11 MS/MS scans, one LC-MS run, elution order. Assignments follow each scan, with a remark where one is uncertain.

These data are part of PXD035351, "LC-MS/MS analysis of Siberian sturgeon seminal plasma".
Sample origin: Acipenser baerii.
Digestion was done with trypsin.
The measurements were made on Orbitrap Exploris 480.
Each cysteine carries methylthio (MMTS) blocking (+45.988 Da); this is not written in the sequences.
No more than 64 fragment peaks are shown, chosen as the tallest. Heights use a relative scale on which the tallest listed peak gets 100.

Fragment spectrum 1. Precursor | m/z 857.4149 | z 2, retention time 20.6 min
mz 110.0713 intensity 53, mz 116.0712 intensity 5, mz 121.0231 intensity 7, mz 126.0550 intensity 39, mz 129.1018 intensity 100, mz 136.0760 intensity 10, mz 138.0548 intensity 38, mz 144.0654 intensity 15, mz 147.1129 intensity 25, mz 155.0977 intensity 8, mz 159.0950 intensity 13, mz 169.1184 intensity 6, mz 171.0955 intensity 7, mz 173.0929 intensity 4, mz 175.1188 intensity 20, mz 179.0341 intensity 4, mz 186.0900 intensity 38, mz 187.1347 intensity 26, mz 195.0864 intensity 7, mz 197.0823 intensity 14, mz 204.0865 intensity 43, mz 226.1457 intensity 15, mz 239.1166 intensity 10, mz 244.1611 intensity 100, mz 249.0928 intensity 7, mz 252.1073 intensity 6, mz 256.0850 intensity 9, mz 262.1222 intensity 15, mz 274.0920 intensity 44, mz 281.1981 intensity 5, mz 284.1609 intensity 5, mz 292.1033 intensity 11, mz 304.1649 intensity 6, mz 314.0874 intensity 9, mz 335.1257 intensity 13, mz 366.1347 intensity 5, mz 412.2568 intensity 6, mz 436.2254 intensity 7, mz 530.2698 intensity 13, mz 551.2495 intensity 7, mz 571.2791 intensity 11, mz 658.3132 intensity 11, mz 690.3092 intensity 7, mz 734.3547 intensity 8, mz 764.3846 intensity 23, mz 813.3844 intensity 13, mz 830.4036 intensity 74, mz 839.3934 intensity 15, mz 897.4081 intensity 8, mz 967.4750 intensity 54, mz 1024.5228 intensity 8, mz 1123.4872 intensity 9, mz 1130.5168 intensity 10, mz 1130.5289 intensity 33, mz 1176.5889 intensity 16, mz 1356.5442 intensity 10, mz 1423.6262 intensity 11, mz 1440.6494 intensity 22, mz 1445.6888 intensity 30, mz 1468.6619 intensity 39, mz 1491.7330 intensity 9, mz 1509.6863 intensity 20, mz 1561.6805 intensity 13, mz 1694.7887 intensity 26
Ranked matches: {"SGKYDLDFKSPDDPK selected as M+2": "about even, 40%"}
Precursor neutral mass: 1712.815 Da (M+2 peak)
Fragment matches: 147.1129: y1 +K, 244.1611: y2 +P, 571.2791: y5 +PDD, 658.3132: y6 +S, 436.2254: b4, 551.2495: b5 +D, 1468.6619: b13, 129.1018: y1-H2O, 136.0760: imm Y

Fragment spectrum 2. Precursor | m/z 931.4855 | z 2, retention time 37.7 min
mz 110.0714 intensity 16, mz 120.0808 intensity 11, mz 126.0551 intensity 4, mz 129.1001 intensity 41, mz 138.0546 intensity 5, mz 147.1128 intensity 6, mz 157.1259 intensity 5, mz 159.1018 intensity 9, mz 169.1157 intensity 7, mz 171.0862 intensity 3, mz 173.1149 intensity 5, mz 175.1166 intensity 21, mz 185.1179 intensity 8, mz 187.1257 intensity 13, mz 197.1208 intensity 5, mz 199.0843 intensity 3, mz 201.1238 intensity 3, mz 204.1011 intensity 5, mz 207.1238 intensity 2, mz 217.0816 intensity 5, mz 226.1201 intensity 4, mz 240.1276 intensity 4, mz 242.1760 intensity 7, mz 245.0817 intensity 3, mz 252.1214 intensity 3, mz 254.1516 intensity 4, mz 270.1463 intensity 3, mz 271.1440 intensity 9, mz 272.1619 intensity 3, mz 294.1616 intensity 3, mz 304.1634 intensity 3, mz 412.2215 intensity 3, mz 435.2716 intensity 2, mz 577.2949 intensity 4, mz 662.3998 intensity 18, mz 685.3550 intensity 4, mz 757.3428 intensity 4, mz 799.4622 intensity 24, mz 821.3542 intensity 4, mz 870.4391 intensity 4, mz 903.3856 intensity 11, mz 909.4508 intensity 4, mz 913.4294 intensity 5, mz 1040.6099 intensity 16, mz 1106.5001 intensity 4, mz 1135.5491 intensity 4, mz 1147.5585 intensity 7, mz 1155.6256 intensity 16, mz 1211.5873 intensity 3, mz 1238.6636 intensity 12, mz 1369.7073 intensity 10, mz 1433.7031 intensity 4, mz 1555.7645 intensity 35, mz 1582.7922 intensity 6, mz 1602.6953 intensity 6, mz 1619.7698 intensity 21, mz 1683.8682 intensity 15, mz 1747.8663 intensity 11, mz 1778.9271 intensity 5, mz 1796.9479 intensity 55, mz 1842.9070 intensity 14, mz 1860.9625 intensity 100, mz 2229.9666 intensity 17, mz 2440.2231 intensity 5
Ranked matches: {"LKGEMM[+15.9949]DLQHGGLFLR selected as M+1": "about even, 55%", "LKGEM[+15.9949]MDLQHGGLFLR selected as M+1": "about even, 45%"}
Precursor neutral mass: 1860.956 Da (M+1 peak)
Fragment matches, taking the likeliest candidate: 175.1166: y1 +R, 435.2716: y3 +FL, 662.3998: y6 +GGL, 799.4622: y7 +H, 1040.6099: y9 +LQ, 1155.6256: y10 +D, 1433.7031: y12 +MM[+15.9949], 1619.7698: y14 +GE, 1747.8663: y15 +K, 821.3542: b7, 1238.6636: y11-CH4SO, 1369.7073: y12-CH4SO, 1555.7645: y14-CH4SO, 1683.8682: y15-CH4SO, 870.4391: b8-CH4SO, 110.0714: imm H, 120.0808: imm F

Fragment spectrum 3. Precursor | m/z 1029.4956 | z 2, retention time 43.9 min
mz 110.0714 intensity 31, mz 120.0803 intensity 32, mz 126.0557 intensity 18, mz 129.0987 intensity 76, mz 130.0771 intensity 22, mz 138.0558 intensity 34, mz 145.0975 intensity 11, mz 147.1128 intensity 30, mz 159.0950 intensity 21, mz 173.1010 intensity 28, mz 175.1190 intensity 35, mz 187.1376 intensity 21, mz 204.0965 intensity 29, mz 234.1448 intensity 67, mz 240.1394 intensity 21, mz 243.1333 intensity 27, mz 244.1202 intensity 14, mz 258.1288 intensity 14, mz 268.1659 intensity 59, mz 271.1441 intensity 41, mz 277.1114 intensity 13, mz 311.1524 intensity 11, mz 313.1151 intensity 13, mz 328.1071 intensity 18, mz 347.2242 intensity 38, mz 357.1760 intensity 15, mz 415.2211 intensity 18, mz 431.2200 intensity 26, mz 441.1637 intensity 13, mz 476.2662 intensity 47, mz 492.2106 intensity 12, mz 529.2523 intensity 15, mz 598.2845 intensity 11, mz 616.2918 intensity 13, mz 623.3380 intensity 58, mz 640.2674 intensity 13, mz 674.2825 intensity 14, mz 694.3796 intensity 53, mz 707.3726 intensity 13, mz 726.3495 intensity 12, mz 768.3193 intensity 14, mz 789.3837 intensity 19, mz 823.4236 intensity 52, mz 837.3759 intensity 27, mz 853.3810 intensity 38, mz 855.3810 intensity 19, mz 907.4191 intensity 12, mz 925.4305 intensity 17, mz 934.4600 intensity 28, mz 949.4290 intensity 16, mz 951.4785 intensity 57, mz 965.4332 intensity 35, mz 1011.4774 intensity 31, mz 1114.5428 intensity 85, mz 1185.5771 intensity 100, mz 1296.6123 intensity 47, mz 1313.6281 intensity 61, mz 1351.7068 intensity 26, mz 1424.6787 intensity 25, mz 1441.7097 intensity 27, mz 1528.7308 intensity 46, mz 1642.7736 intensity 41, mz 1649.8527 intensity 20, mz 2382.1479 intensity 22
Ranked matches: {"ATIENSQQAYQEAFEISK selected as M+1": "almost certain, 99%"}
Intensity explained: 58%; Precursor neutral mass: 2056.977 Da (M+1 peak); Residues whose order the peaks leave open: A1-E4
Fragment matches: 147.1128: y1 +K, 234.1448: y2 +S, 347.2242: y3 +I, 476.2662: y4 +E, 623.3380: y5 +F, 694.3796: y6 +A, 823.4236: y7 +E, 951.4785: y8 +Q, 1114.5428: y9 +Y, 1185.5771: y10 +A, 1313.6281: y11 +Q, 1441.7097: y12 +Q, 1528.7308: y13 +S, 1642.7736: y14 +N, 415.2211: b4, 529.2523: b5 +N, 616.2918: b6 +S, 934.4600: y8-NH3, 1296.6123: y11-NH3, 1424.6787: y12-NH3, 268.1659: b3-H2O, 598.2845: b6-H2O, 726.3495: b7-H2O, 855.3810: b8-NH3, 925.4305: b9-H2O, 145.0975: a2, 243.1333: internal IE, 357.1760: internal IEN, 492.2106: internal AYQE, 120.0803: imm F

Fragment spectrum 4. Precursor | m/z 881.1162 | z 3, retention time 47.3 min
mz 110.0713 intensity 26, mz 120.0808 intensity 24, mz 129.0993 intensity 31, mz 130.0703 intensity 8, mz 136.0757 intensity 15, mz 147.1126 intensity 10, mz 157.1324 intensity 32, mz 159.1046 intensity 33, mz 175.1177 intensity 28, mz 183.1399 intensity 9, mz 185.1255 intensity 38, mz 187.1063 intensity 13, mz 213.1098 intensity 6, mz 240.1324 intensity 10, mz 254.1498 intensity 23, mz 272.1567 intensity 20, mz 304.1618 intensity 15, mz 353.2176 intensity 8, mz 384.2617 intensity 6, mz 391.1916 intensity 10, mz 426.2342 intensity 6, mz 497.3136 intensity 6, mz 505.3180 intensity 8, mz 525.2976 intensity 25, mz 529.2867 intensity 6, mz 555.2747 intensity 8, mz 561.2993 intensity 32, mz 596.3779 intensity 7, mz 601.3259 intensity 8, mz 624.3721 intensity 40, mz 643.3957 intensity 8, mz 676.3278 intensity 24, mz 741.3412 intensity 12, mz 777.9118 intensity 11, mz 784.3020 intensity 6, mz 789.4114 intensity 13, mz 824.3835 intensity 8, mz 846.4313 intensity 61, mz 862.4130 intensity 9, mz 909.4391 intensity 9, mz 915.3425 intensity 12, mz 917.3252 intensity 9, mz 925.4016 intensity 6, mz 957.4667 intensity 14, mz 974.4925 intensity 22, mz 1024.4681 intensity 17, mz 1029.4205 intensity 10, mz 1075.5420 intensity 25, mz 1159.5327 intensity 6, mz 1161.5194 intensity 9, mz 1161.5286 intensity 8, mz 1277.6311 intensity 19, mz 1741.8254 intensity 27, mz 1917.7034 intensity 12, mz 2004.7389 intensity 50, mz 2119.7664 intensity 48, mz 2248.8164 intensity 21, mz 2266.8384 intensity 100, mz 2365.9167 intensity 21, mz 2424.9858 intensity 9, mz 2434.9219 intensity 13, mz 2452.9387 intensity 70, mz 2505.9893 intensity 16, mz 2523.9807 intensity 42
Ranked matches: {"[+26.0157]-VDKGVVPLAGTDGETTTQGLDGLSER": "more likely than not, 80%"}
Precursor neutral mass: 2640.327 Da
Fragment matches: 175.1177: y1 +R, 304.1618: y2 +E, 391.1916: y3 +S, 561.2993: y5 +GL, 676.3278: y6 +D, 789.4114: y7 +L, 846.4313: y8 +G, 974.4925: y9 +Q, 1075.5420: y10 +T, 1277.6311: y12 +TT, 426.2342: b4, 525.2976: b5 +V, 624.3721: b6 +V, 957.4667: y9-NH3, 254.1498: b5-H2O++, 596.3779: a6, 353.2176: internal GVVP, 384.2617: internal KGVV, 555.2747: internal PLAGTD

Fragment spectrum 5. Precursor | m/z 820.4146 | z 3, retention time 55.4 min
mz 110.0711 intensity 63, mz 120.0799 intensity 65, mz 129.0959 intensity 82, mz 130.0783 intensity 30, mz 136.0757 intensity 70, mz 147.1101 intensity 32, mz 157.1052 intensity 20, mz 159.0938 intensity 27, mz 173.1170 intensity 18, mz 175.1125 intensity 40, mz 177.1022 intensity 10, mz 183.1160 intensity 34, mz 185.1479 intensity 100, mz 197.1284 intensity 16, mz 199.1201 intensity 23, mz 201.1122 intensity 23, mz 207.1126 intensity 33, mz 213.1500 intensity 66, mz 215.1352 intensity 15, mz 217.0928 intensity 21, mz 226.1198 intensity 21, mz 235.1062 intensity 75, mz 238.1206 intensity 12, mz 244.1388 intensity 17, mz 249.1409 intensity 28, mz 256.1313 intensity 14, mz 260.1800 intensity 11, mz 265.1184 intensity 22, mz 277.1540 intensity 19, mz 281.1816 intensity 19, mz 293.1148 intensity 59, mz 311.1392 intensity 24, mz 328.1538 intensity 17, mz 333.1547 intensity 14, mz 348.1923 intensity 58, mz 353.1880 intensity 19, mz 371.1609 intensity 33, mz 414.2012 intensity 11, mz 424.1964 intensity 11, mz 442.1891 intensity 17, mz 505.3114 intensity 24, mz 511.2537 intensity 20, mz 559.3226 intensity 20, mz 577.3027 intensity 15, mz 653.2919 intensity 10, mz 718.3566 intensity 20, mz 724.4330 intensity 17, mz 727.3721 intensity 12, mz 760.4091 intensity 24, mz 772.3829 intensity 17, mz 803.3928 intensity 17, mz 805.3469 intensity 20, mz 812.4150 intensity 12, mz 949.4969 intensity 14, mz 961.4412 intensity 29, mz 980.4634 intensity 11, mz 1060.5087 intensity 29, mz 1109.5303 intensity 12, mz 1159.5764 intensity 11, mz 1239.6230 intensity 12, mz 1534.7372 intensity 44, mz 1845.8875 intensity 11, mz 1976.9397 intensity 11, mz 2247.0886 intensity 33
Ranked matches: {"VIISAPSADAPMFVVGVNHEKYD": "highly likely, 90%"}
Intensity explained: 24%; Precursor neutral mass: 2458.222 Da; Residues whose order the peaks leave open: V1-I2, I3-D9, P11-F13, G16-V17, N18-D23
Fragment matches: 805.3469: y6, 961.4412: y8 +GV, 1060.5087: y9 +V, 1159.5764: y10 +V, 1534.7372: y13 +PMF, 803.3928: y14++ +A, 2247.0886: y21, 238.1206: internal SAP-H2O, 256.1313: internal SAP, 110.0711: imm H, 120.0799: imm F, 136.0757: imm Y

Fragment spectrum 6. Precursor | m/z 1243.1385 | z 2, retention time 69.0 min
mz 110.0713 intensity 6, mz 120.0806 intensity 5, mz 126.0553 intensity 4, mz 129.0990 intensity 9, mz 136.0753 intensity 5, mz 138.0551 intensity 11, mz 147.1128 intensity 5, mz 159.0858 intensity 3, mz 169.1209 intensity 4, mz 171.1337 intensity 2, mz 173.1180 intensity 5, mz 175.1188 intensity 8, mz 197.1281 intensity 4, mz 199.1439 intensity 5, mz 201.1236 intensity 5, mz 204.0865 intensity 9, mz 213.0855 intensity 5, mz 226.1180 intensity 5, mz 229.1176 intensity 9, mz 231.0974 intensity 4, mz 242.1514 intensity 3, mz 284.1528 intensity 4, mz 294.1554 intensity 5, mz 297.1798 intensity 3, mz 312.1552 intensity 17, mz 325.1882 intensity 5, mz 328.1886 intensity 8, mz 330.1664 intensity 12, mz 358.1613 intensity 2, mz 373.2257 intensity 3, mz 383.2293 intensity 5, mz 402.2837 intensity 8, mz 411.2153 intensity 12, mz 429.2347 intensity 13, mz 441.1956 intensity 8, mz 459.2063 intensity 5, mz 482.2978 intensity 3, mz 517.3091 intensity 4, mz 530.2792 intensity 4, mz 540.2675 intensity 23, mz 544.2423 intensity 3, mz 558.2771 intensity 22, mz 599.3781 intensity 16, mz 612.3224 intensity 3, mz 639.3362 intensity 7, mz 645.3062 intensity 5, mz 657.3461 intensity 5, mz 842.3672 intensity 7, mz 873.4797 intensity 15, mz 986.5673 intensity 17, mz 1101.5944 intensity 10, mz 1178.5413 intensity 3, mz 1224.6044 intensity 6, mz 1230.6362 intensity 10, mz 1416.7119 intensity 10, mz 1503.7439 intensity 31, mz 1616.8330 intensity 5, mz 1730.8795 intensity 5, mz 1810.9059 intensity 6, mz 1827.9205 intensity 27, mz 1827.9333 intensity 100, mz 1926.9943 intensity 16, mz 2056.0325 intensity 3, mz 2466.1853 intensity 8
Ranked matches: {"ETVVEVPNISWEDIGGLEDVKR selected as M+1": "almost certain, 99%"}
Intensity explained: 55%; Precursor neutral mass: 2484.262 Da (M+1 peak); Residues whose order the peaks leave open: E1-T2, G15-E18, V20-K21
Fragment matches: 175.1188: y1 +R, 402.2837: y3 +VK, 517.3091: y4 +D, 873.4797: y8, 986.5673: y9 +I, 1101.5944: y10 +D, 1230.6362: y11 +E, 1416.7119: y12 +W, 1503.7439: y13 +S, 1616.8330: y14 +I, 1730.8795: y15 +N, 1827.9205: y16 +P, 1926.9943: y17 +V, 2056.0325: y18 +E, 231.0974: b2 +ET, 330.1664: b3 +V, 429.2347: b4 +V, 558.2771: b5 +E, 657.3461: b6 +V, 1810.9059: y16-NH3, 213.0855: b2-H2O, 312.1552: b3-H2O, 540.2675: b5-H2O, 639.3362: b6-H2O, 530.2792: a5, 197.1281: internal VP, 199.1439: internal VV, 201.1236: internal TV, 229.1176: internal VE, 325.1882: internal PNI, 328.1886: internal VVE, 358.1613: internal EDI, 544.2423: internal WEDI

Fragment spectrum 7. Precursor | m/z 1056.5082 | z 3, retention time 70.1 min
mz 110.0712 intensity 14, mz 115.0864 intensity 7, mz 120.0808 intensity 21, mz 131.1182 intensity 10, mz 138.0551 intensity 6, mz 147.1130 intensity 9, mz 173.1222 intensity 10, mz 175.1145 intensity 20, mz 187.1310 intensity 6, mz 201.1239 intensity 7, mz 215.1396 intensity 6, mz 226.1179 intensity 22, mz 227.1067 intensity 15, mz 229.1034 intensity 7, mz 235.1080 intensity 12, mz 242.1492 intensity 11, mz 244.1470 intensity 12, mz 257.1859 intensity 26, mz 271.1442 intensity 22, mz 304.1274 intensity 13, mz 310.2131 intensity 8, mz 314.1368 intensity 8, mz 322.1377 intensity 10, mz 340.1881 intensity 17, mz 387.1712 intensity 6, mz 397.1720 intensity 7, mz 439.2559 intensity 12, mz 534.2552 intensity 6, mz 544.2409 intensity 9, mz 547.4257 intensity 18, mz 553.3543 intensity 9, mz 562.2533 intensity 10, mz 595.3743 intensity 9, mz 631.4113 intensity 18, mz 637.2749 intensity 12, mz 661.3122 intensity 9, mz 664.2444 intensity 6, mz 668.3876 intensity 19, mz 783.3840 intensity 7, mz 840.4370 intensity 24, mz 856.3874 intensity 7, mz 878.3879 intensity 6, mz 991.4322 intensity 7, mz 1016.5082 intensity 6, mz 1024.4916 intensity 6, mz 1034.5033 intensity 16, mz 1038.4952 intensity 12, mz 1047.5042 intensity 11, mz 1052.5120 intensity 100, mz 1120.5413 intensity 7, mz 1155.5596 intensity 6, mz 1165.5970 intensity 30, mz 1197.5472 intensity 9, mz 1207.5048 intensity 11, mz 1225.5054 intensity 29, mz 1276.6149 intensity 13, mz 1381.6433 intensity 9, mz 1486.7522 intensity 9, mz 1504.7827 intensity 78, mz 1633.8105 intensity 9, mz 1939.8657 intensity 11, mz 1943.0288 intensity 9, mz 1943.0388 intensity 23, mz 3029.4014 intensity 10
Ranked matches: {"YASICQ[+0.9840]QN[+0.9840]GIVPIVEPEILPDGDHDLKR": "about even, 40%", "YASICQQ[+0.9840]N[+0.9840]GIVPIVEPEILPDGDHDLKR": "less likely, 35%", "YASICQ[+0.9840]QNGIVPIVEPEILPDGDHDLKR selected as M+1": "less likely, 5%"}
Precursor neutral mass: 3166.503 Da
Fragment matches, taking the likeliest candidate: 668.3876: y5, 840.4370: y7 +GD, 1052.5120: y9 +PD, 1165.5970: y10 +L, 1504.7827: y13 +PEI, 1633.8105: y14 +E, 1943.0288: y17 +PIV, 235.1080: b2 +YA, 322.1377: b3 +S, 1225.5054: b11, 1034.5033: y9-H2O, 1486.7522: y13-H2O, 304.1274: b3-H2O, 1207.5048: b11-H2O, 201.1239: internal SI, 310.2131: internal IVP, 340.1881: internal PEI, 439.2559: internal PIVE, 110.0712: imm H

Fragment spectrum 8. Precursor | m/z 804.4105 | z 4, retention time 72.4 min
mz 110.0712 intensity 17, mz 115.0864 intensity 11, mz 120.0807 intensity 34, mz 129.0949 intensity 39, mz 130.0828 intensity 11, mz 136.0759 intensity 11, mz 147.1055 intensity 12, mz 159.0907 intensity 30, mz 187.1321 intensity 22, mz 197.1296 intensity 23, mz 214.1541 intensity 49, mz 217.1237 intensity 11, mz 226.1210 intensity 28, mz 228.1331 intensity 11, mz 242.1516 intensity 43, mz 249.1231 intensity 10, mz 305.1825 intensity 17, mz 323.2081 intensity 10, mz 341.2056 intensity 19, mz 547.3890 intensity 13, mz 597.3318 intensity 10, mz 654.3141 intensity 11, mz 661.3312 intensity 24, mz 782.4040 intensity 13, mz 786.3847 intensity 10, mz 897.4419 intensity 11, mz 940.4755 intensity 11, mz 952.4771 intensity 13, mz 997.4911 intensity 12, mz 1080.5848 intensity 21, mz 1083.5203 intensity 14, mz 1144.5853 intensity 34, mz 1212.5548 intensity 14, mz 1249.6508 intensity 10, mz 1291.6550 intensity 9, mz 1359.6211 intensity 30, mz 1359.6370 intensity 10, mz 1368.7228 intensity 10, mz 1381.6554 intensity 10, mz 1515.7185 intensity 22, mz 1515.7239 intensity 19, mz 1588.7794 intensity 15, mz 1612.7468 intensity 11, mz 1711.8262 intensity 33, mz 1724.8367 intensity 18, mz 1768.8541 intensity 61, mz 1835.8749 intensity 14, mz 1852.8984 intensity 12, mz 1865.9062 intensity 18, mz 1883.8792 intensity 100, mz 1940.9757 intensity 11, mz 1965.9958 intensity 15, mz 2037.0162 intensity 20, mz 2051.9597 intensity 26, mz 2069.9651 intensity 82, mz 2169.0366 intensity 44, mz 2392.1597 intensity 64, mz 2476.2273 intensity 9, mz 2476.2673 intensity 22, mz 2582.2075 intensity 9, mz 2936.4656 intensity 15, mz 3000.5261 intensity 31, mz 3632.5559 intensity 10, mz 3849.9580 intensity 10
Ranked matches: {"ITFETFPDKVAIQLNDTHPAMAIPELM[+15.9949]R": "less likely, 35%"}
Precursor neutral mass: 3213.613 Da
Fragment matches: 661.3312: y5, 1144.5853: y10, 1724.8367: y15, 1852.8984: y16 +Q, 1965.9958: y17 +I, 2037.0162: y18 +A, 2476.2673: y22, 3000.5261: y26, 1249.6508: b11, 597.3318: y5-CH4SO, 1080.5848: y10-CH4SO, 1835.8749: y16-NH3, 197.1296: b2-H2O, 110.0712: imm H, 120.0807: imm F

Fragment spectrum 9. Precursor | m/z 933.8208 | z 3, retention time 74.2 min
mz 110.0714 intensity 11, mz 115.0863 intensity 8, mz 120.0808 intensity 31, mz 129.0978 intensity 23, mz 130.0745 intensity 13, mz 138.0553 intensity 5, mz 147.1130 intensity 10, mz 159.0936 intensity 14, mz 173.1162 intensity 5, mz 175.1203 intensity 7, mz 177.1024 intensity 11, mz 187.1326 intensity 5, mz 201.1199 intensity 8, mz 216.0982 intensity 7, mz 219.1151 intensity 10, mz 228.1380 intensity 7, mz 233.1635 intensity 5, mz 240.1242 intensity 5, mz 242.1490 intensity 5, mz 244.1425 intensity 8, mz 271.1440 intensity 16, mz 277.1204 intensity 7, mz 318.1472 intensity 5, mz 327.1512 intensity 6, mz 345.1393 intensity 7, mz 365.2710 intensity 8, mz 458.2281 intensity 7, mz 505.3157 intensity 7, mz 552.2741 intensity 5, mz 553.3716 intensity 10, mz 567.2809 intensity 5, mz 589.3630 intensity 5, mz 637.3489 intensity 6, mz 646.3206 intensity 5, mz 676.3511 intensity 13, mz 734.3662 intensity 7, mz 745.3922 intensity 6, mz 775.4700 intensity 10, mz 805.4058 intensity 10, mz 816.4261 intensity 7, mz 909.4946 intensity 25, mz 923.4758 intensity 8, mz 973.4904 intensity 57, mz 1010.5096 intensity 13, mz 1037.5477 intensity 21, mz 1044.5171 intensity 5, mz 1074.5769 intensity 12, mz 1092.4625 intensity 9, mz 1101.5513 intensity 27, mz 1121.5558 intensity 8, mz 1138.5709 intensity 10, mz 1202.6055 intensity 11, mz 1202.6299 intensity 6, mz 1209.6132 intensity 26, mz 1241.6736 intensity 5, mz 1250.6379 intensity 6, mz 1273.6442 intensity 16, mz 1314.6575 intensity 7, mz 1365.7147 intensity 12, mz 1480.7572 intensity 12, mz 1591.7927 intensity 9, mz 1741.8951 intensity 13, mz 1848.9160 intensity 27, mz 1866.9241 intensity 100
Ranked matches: {"QSELPISSFNVAVLNVGAPAAGM[+15.9949]NAAVR": "highly likely, 85%"}
Intensity explained: 33%; Precursor neutral mass: 2798.441 Da; Residues whose order the peaks leave open: Q1-S2, P5-V11, V13-L14, N15-V16, P19-A20, G22-A25, A26-V27
Fragment matches: 175.1203: y1 +R, 173.1162: y3++ +AV, 734.3662: y7, 805.4058: y8 +A, 973.4904: y10 +PA, 1044.5171: y11 +A, 1101.5513: y12 +G, 1314.6575: y14 +NV, 216.0982: b2 +QS, 345.1393: b3 +E, 458.2281: b4 +L, 1202.6055: b11, 1273.6442: b12 +A, 909.4946: y10-CH4SO, 1037.5477: y12-CH4SO, 242.1490: internal AAV, 646.3206: internal PISSFN, 120.0808: imm F

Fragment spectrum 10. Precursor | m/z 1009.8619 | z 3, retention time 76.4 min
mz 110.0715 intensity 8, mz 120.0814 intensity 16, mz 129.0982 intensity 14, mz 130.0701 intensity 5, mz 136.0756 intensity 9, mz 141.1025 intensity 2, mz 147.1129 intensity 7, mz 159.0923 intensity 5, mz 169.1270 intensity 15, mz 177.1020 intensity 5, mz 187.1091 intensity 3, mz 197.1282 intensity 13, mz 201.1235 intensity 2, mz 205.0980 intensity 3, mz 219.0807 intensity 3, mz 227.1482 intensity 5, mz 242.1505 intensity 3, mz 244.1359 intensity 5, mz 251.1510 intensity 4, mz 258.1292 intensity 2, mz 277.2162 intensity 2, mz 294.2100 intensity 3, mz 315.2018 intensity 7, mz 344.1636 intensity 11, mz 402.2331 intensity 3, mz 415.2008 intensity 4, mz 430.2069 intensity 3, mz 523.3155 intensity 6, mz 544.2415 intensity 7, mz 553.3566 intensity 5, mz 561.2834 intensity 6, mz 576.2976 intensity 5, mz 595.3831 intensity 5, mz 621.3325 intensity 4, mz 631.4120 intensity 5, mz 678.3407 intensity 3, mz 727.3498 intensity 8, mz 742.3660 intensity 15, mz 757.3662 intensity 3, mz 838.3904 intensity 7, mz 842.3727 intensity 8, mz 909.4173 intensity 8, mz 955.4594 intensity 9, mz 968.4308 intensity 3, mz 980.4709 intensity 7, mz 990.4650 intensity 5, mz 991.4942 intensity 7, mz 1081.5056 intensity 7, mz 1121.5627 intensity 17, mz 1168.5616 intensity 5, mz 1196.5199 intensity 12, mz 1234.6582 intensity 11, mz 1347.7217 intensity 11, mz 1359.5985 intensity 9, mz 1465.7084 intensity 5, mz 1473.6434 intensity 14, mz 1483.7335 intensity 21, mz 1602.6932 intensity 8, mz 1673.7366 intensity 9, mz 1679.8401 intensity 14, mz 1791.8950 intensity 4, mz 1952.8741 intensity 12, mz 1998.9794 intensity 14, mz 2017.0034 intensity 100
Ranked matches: {"HIADLAGNTELVLPVPAFNVIN[+0.9840]GGSHAGNK selected as M+1": "highly likely, 90%"}
Intensity explained: 27%; Precursor neutral mass: 3026.564 Da (M+1 peak); Residues whose order the peaks leave open: H1-I2, A3-A6, G7-V12, P14-V15, P16-F18, N19-V20, G23-N29
Fragment matches: 147.1129: y1 +K, 727.3498: y8, 842.3727: y9 +N[+0.9840], 955.4594: y10 +I, 1168.5616: y12 +NV, 1483.7335: y15 +PAF, 742.3660: y15++, 1679.8401: y17 +PV, 251.1510: b2 +HI, 621.3325: b6, 1234.6582: b12, 1347.7217: b13 +L, 1465.7084: y15-H2O, 242.1505: internal LAG, 430.2069: internal PAFN, 110.0715: imm H, 120.0814: imm F

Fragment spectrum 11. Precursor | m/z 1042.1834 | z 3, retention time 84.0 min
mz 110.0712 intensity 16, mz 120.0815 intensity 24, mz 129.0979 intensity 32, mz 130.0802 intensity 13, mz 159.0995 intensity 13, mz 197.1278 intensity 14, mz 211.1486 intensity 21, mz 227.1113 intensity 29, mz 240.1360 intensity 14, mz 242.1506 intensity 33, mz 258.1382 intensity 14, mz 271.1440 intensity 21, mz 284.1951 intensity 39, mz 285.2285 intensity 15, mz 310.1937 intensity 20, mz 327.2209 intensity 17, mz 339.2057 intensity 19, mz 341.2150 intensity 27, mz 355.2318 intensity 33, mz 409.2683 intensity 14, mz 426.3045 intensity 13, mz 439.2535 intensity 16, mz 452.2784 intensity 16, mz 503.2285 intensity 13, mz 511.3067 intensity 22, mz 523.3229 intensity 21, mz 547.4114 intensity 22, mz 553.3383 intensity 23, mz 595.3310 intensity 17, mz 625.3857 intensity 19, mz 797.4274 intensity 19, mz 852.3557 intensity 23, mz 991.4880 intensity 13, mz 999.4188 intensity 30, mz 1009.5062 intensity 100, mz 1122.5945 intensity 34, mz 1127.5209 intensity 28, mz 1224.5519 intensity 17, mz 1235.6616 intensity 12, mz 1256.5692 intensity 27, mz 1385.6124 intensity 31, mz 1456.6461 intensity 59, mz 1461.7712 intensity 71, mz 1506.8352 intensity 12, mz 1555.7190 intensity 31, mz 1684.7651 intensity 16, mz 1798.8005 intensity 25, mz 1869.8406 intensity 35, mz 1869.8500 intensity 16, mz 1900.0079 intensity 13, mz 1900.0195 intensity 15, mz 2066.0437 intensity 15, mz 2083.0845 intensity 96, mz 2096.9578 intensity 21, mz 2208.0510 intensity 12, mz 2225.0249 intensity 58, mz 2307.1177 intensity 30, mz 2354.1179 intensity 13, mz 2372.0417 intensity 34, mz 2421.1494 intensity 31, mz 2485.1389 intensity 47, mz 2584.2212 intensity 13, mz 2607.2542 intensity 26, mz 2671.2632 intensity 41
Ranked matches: {"YASICQQN[+0.9840]GLVPIVEPEILPDGDHSLLR selected as M+1": "more likely than not, 70%", "YASICQ[+0.9840]QN[+0.9840]GLVPIVEPEILPDGDHSLLR": "less likely, 5%", "YASICQQ[+0.9840]N[+0.9840]GLVPIVEPEILPDGDHSLLR": "less likely, 5%"}
Precursor neutral mass: 3123.528 Da (M+1 peak)
Fragment matches, taking the likeliest candidate: 625.3857: y5, 797.4274: y7 +GD, 1009.5062: y9 +PD, 1122.5945: y10 +L, 1235.6616: y11 +I, 1461.7712: y13 +PE, 1900.0195: y17, 1224.5519: b11, 991.4880: y9-H2O, 110.0712: imm H